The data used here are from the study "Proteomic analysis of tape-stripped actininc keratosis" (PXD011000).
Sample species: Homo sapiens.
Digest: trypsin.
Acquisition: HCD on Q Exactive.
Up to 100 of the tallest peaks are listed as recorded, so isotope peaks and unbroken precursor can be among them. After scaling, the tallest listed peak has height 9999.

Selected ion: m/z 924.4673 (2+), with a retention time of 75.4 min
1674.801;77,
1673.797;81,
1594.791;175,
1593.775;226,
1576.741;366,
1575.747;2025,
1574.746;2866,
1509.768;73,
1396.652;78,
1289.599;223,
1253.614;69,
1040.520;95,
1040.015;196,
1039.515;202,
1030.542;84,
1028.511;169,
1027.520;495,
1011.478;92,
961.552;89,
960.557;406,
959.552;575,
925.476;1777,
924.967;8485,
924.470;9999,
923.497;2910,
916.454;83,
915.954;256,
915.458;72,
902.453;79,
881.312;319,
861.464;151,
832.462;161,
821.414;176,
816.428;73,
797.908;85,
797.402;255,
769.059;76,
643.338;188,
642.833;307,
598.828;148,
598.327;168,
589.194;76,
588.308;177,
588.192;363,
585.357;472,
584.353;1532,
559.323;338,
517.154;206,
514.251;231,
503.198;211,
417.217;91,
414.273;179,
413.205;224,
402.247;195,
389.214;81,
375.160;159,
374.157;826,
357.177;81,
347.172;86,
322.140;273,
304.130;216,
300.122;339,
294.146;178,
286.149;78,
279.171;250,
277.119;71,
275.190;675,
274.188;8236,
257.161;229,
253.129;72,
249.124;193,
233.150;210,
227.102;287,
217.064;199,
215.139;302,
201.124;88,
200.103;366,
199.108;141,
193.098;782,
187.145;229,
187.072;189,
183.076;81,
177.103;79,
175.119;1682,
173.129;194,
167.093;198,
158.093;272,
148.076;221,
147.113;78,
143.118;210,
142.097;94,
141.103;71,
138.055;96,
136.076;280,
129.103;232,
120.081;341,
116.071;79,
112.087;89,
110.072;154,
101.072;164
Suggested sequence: (+57.02)-YTLETRPNQEGIDVR, 0.35
Neutral mass: 1846.920 Da
Fragment matches: [(101.072, "imm(Q)"), (112.087, "imm(R-NH3)"), (136.076, "imm(Y)"), (158.093, "y1-NH3+"), (175.119, "y1+"), (187.072, "int(EG)"), (187.145, "int(TL-CO)"), (193.098, "a1+"), (215.139, "int(TL)"), (257.161, "y2-NH3+"), (274.188, "y2+"), (275.190, "y2+ isotope"), (294.146, "a2+"), (304.130, "b2-H2O+"), (322.140, "b2+"), (389.214, "y3+"), (417.217, "b3-H2O+"), (559.323, "y5+"), (642.833, "y11++"), (643.338, "y11++ isotope"), (816.428, "y7+"), (821.414, "b6+"), (915.458, "parent-H2O++"), (915.954, "parent-NH3++"), (916.454, "parent-NH3++ isotope"), (924.470, "parent++"), (924.967, "parent++ isotope"), (925.476, "parent++ 2nd isotope"), (1027.520, "y9+"), (1289.599, "b10+"), (1509.768, "y13-NH3+"), (1574.746, "b13+"), (1575.747, "b13+ isotope"), (1576.741, "b13+ 2nd isotope"), (1673.797, "b14+"), (1674.801, "b14+ isotope")]